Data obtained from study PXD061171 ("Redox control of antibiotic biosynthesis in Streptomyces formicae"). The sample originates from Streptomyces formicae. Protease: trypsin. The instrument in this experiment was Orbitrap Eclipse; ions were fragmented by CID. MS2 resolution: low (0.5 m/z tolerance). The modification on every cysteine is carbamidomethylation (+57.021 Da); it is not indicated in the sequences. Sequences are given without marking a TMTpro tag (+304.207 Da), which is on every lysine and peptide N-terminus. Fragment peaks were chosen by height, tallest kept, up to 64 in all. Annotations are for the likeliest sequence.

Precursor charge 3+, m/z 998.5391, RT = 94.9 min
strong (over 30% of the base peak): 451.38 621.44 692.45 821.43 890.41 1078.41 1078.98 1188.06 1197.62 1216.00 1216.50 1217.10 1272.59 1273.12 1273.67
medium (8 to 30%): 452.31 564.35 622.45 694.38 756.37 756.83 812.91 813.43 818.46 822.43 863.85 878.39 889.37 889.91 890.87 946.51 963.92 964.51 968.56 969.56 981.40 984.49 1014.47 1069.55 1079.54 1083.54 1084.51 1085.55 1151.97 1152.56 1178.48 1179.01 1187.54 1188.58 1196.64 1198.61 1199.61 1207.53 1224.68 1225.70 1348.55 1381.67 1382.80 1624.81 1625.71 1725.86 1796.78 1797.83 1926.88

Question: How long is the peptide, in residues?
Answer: Residues: 23.

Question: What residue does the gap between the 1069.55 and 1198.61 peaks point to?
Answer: The separation is 129.06, consistent with glutamate (E) at residue mass 129.04.

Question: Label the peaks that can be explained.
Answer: 451.38 [y1], 621.44 [y3], 1272.59 [b22++], 692.45 [y4], 1216.00 [b21++], 821.43 [b6 or y5], 1198.61 [y8], 1196.64 [b9], 622.45 [y3 M+1], 564.35 [y2], 1199.61 [y8 M+1], 452.31 [y1 M+1], 968.56 [y6], 1083.54 [b8], 1187.54 [b20++], 756.37 [b12++], 812.91 [b13++], 1069.55 [y7], 1151.97 [y18++ or b19++], 1381.67 [b11], 984.49 [b7]

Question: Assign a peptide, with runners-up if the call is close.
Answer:
#1 TAGASEYVLGQELTAETFEAGIK: secure

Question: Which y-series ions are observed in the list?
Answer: y1, y2, y3, y4, y6, y7 and y8.